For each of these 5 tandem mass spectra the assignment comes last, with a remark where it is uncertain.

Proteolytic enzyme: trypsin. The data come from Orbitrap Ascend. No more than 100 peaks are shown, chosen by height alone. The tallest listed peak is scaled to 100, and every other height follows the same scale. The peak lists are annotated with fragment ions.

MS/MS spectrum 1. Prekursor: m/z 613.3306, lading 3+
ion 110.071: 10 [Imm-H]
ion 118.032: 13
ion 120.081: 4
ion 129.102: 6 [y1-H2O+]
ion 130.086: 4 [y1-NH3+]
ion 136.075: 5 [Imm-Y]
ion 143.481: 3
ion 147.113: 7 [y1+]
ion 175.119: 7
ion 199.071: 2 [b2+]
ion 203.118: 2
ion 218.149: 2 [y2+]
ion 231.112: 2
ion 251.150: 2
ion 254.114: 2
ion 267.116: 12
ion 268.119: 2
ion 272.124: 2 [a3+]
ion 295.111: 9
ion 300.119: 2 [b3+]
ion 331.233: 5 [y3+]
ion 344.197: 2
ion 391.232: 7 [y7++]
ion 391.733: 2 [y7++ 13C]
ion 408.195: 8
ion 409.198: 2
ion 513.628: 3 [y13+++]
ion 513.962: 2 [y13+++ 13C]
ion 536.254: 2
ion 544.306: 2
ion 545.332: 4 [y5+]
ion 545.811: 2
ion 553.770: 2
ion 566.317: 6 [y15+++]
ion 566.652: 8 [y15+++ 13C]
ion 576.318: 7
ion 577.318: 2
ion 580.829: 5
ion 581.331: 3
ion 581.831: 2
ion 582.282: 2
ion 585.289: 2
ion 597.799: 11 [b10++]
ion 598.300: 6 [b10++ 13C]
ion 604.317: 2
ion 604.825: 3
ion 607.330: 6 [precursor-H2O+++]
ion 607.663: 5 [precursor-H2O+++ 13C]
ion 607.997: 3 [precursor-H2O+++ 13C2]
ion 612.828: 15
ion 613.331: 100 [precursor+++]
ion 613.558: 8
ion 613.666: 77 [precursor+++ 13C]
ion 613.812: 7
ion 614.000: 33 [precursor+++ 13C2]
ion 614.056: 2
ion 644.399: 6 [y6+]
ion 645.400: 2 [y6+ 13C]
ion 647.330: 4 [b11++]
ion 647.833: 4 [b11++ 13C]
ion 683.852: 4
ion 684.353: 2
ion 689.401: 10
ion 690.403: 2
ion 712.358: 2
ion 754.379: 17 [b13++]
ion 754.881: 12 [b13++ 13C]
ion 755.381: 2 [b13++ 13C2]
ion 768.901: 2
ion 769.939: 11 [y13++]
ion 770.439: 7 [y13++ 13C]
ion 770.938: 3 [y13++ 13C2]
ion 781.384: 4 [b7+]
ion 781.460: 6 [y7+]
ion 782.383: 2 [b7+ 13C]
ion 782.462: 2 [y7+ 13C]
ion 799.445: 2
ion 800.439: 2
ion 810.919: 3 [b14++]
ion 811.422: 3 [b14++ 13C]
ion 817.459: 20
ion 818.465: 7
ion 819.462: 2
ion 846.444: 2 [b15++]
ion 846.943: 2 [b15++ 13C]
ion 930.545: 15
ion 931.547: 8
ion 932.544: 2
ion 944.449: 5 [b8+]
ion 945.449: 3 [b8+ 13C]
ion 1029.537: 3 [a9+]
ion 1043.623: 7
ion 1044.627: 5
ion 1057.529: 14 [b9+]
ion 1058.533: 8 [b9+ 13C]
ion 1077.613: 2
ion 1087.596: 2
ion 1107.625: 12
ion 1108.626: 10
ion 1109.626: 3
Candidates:
1. [Delta:H(2)C(2)]-DGTPIRDYIHVVDLAK	75%
2. other	25%
Neutral mass: 1836.970 Da

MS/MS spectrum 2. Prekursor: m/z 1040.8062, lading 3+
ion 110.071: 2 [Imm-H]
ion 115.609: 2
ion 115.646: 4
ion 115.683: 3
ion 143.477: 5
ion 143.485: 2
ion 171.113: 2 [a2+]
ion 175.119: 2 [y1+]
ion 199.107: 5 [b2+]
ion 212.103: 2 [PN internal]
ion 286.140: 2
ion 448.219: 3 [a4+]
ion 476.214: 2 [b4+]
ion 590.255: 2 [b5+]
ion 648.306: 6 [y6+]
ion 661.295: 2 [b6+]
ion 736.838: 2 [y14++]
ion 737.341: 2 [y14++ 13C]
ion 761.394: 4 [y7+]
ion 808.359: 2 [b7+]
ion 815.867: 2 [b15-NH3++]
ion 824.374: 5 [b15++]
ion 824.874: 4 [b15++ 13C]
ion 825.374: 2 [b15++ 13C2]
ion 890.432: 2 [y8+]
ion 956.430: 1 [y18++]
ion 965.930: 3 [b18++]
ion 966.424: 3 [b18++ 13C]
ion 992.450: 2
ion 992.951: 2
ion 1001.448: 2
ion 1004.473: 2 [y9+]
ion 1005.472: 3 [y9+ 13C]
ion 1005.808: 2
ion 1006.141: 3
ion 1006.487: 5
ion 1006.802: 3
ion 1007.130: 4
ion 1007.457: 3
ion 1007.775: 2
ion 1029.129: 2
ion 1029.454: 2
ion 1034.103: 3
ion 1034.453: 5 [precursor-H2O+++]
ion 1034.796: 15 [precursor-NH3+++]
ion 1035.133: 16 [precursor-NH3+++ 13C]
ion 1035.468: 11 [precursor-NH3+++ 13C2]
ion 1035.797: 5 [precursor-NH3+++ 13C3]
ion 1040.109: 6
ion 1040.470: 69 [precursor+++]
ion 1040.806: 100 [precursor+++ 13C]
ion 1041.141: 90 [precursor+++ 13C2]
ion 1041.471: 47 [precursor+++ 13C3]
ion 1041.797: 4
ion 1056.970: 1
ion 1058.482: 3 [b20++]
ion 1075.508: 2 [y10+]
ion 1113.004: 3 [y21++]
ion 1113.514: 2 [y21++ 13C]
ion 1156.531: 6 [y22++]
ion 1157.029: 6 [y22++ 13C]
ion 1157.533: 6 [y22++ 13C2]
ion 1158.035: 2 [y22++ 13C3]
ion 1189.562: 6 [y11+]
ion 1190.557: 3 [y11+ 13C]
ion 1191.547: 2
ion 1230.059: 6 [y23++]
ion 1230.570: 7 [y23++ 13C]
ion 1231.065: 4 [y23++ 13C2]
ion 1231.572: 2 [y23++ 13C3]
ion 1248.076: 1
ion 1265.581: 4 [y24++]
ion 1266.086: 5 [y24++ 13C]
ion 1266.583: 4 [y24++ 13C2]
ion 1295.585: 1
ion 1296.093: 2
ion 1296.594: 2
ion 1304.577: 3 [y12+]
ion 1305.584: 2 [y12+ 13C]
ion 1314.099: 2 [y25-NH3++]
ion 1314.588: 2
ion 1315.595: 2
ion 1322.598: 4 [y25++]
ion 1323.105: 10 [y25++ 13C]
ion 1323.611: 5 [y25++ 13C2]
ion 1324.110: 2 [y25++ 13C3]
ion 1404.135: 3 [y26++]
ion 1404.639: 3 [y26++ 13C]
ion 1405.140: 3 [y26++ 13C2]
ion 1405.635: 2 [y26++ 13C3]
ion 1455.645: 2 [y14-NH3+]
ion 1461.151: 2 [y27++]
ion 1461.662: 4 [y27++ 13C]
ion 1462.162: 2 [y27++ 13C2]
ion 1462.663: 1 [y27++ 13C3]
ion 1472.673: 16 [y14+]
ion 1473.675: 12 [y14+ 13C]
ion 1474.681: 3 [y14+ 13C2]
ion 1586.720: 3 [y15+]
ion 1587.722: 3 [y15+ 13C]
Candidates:
1. TPNYNAFSLEATSHNPADNANELGSQSNR as its M+1 isotope	99%
Molecular formula: C129H195N41O50 | Monoisotopic mass: 3118.3976 Da | Neutral mass: 3119.397 Da (M+1 peak)

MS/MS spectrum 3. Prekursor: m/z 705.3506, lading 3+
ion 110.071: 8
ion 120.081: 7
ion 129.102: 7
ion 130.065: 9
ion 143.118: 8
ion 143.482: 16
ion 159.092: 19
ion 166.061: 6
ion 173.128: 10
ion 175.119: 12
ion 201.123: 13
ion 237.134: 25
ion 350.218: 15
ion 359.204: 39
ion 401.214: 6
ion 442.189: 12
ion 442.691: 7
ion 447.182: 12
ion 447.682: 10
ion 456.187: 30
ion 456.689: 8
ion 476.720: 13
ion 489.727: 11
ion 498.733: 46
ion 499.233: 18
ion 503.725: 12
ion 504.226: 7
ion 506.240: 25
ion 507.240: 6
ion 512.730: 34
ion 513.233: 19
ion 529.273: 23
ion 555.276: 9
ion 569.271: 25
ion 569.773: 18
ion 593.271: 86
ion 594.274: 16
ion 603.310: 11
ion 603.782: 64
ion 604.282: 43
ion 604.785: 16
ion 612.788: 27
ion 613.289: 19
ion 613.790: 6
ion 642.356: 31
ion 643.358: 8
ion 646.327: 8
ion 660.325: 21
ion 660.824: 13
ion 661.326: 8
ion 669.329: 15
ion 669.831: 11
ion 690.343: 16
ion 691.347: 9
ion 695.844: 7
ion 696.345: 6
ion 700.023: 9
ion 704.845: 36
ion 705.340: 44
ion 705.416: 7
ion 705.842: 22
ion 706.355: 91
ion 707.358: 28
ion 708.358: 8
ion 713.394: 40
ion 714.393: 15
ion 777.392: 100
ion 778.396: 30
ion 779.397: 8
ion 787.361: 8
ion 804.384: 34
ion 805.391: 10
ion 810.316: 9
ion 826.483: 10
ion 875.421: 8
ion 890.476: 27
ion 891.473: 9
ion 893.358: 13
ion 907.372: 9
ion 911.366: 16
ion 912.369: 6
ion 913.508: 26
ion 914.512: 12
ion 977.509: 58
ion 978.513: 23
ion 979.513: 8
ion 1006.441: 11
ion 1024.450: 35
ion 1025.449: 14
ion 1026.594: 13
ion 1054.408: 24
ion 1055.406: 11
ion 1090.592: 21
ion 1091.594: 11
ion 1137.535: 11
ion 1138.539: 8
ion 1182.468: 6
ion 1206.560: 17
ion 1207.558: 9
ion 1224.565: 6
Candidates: none found
Neutral mass: 2113.030 Da

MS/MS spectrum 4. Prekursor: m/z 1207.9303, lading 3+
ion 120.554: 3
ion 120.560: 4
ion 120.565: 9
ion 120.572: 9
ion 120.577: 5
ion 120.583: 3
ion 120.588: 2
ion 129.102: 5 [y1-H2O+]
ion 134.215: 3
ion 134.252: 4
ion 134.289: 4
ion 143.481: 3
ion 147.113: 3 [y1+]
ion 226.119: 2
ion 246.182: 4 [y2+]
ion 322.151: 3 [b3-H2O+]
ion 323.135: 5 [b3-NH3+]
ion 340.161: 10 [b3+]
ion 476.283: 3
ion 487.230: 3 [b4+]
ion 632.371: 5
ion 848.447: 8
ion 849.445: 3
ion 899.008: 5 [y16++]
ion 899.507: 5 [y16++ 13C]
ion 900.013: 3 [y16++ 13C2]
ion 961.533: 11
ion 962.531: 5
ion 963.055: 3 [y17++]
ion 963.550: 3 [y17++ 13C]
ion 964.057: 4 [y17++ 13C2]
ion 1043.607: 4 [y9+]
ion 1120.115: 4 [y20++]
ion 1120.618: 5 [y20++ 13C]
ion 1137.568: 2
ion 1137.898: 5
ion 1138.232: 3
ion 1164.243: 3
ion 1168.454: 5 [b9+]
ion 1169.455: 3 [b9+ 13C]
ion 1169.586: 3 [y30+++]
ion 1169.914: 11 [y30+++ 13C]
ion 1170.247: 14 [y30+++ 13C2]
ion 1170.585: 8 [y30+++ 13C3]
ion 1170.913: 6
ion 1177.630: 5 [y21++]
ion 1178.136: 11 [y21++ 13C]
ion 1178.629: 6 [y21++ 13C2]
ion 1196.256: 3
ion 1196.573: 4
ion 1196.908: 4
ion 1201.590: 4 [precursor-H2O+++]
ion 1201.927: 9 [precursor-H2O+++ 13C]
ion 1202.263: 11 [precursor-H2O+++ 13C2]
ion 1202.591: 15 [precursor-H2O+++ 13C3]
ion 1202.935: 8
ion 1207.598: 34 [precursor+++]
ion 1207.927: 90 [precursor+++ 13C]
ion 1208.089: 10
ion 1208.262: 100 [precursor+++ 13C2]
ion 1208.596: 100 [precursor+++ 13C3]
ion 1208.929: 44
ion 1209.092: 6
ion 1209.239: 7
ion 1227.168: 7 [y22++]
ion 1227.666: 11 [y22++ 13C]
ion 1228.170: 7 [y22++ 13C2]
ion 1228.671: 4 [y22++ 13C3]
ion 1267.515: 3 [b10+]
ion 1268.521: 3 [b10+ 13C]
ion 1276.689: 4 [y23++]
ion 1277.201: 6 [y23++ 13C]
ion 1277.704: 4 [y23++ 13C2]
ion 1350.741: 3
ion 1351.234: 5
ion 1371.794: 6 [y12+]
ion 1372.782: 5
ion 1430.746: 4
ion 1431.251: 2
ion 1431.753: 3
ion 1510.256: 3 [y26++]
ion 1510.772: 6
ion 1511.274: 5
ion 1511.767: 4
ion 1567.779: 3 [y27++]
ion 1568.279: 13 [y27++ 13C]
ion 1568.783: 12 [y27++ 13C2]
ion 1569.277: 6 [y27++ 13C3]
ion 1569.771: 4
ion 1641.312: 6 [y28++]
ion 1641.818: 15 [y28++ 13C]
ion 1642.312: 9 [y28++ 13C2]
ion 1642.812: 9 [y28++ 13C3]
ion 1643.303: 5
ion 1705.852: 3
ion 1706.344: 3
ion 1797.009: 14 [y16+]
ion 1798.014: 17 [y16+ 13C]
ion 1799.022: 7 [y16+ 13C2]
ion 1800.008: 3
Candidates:
1. NPQFDC[Carbamidomethyl]C[Carbamidomethyl]FVVDENAKPSQINTLNNELTLIVK as its M+1 isotope	99%
Molecular formula: C157H250N42O52S2 | Monoisotopic mass: 3619.7651 Da | Neutral mass: 3620.769 Da (M+1 peak)

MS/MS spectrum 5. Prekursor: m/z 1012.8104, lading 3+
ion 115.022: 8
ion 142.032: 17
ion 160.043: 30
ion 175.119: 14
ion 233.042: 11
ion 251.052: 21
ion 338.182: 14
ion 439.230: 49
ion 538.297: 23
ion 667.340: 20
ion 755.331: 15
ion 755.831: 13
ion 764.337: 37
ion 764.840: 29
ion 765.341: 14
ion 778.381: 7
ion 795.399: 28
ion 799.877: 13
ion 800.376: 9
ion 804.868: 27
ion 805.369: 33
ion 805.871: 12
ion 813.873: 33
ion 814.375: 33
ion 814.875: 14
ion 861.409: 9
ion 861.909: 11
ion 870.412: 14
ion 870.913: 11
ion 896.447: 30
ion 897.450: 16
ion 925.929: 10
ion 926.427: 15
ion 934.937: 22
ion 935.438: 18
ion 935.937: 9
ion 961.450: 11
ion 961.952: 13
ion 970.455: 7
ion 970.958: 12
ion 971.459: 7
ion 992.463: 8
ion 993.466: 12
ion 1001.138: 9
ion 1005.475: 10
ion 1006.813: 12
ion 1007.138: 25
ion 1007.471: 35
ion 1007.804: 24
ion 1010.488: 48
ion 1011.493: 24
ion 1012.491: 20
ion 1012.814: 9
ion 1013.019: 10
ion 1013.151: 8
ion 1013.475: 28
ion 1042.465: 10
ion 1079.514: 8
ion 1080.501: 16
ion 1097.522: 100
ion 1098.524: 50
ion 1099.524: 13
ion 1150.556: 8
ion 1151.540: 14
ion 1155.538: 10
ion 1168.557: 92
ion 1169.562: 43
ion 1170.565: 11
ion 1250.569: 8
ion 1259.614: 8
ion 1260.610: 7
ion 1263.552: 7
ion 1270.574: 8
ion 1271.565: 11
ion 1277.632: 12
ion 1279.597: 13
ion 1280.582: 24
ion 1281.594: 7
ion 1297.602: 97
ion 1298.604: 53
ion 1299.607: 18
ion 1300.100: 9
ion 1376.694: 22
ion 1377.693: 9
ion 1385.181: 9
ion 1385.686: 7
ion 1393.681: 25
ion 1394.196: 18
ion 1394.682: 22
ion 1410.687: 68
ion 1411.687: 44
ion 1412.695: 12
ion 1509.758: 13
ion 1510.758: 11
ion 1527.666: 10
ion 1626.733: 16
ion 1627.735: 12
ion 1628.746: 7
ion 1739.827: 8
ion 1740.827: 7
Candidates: no confident match
Neutral mass: 3035.409 Da